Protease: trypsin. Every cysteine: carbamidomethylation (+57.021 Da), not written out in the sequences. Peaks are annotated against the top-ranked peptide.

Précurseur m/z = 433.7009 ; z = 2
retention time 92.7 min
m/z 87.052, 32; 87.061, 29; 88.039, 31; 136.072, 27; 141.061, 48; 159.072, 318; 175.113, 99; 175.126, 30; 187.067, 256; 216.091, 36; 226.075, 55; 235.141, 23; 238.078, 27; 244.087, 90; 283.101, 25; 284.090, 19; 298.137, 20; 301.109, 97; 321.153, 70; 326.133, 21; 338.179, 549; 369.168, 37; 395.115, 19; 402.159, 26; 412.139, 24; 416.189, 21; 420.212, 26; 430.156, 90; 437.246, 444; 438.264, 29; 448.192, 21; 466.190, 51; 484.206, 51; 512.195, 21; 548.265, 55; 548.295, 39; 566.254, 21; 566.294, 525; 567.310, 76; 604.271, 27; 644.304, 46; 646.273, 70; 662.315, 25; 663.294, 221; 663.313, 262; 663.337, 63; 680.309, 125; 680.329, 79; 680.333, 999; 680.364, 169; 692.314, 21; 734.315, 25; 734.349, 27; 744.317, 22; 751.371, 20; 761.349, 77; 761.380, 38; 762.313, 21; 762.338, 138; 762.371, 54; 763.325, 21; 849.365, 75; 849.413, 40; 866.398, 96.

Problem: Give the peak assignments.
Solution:
338.179 y2 +YR
437.246 y3 +V
566.294 y4 +E
680.333 y5 +N
751.371 y6 +A
187.067 b2 +DA
301.109 b3 +N
430.156 b4 +E
321.153 y2-NH3
662.315 y5-H2O
663.313 y5-NH3
734.349 y6-NH3
283.101 b3-H2O
284.090 b3-NH3
412.139 b4-H2O
512.195 b5-NH3
88.039 a1
402.159 a4
866.398 precursor

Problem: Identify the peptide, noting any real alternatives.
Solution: DANEVYR - confident, 99%

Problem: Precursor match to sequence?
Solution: The m/z calculates to 433.7038, so the error is -6.6 ppm.

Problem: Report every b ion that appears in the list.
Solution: b2, b3 and b4.